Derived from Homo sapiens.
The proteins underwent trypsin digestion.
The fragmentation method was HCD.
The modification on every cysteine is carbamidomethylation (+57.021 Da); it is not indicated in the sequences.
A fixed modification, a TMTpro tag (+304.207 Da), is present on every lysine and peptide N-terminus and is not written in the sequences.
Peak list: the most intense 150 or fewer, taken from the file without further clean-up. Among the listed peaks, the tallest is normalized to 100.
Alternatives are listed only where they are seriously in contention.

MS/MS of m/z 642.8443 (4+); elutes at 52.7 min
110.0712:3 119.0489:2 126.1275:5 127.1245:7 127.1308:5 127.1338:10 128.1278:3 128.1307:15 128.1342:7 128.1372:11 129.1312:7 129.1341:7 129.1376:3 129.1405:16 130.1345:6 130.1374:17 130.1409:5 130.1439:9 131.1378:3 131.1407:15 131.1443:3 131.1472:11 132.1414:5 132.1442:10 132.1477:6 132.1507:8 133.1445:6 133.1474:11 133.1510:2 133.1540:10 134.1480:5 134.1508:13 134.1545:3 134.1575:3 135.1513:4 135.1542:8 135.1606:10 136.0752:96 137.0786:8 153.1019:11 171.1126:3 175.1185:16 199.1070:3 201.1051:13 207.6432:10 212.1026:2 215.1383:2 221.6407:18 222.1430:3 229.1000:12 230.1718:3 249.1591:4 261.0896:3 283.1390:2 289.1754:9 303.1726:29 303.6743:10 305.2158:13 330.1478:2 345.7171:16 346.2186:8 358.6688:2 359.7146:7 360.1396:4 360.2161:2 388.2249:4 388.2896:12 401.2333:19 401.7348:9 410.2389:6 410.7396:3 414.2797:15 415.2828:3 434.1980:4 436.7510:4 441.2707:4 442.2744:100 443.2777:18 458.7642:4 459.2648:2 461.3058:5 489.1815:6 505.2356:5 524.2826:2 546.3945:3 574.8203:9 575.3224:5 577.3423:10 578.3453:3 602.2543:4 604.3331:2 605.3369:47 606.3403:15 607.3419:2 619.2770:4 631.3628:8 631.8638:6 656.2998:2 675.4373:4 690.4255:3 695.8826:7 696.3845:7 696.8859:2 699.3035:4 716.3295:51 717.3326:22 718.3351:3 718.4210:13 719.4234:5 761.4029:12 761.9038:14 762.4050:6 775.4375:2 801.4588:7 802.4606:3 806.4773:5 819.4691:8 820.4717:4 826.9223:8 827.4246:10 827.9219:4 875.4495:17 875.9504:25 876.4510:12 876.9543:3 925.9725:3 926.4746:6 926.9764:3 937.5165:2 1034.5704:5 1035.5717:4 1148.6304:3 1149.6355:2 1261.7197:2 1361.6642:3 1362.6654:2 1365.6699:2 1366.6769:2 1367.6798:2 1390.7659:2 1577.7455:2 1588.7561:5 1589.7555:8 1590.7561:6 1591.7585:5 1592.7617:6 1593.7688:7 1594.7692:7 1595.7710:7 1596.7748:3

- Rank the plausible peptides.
  1. HYITPMMELKPNAGSDR	0.99

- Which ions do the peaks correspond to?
  442.2744,b1
136.0752,imm Y
716.3295,y7
605.3369,b2
303.1726,b2++
875.9504,y13++ isotope
717.3326,y7 isotope
401.2333,b4-H2O++
443.2777,b1 isotope
221.6407,b1++
130.1374,reporter
875.4495,y13++
175.1185,y1
129.1405,reporter
131.1407,reporter
414.2797,a1
606.3403,b2 isotope
128.1307,reporter
761.9038,y11++ isotope
305.2158,cleaved tag
718.4210,b3
134.1508,reporter
201.1051,internal-PM-CO
229.1000,internal-PM
761.4029,y11++
876.4510,y13++ 2nd isotope
128.1372,reporter
131.1472,reporter
133.1474,reporter
135.1606,reporter
827.4246,y12++ isotope
132.1442,reporter
303.6743,b2++ isotope
577.3423,a2
127.1338,reporter
133.1540,reporter
574.8203,y8++
130.1439,reporter
401.7348,b4-H2O++ isotope
631.3628,y9++
819.4691,b4
137.0786,imm Y isotope
135.1542,reporter
132.1507,reporter
826.9223,y12++
129.1341,reporter
695.8826,y10++
359.7146,b3++
696.3845,y10++ isotope
801.4588,b4-H2O
128.1342,reporter
127.1245,reporter
129.1312,reporter
762.4050,y11++ 2nd isotope
631.8638,y9++ isotope
133.1445,reporter
410.2389,b4++
489.1815,internal-PMME
130.1345,reporter
132.1477,reporter
719.4234,b3 isotope
575.3224,y8++ isotope
127.1308,reporter
130.1409,reporter
1034.5704,internal-PMMELK
134.1480,reporter
505.2356,y5
132.1414,reporter
126.1275,reporter
806.4773,internal-MELK
619.2770,y6
458.7642,b5++
675.4373,internal-ELK
699.3035,y7-NH3
820.4717,b4 isotope
360.1396,internal-PMM
602.2543,y6-NH3
135.1513,reporter
434.1980,y4
827.9219,y12++ 2nd isotope
1035.5717,internal-PMMELK isotope
718.3351,y7 2nd isotope
110.0712,imm H
690.4255,a3
131.1443,reporter
129.1376,reporter
131.1378,reporter
134.1575,reporter
134.1545,reporter
199.1070,internal-TP
578.3453,a2 isotope
546.3945,internal-LK
1148.6304,y8
128.1278,reporter
222.1430,b1++ isotope
415.2828,a1 isotope
925.9725,y14++
876.9543,y13++ 3rd isotope
261.0896,internal-ME
171.1126,internal-TP-CO
410.7396,b4++ isotope
802.4606,b4-H2O isotope
212.1026,internal-PN
133.1510,reporter
1261.7197,y9
696.8859,y10++ 2nd isotope
215.1383,internal-IT
1390.7659,y10
1149.6355,y8 isotope
330.1478,internal-TPM
358.6688,y7++
459.2648,b5++ isotope
360.2161,b3++ isotope
524.2826,b6++
283.1390,internal-PNA
607.3419,b2 2nd isotope

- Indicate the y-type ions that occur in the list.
  y1, y4, y5, y6, y7, y8, y9, y10, y11, y12, y13 and y14.

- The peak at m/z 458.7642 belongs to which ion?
  That's b5++ at m/z 458.7642, in other words the first 5 residues (HYITP), charge 2+.

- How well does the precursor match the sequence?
  Against the calculated m/z of 642.8444, the error is -0.2 ppm.

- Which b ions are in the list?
  b1, b2, b3, b4, b5 and b6.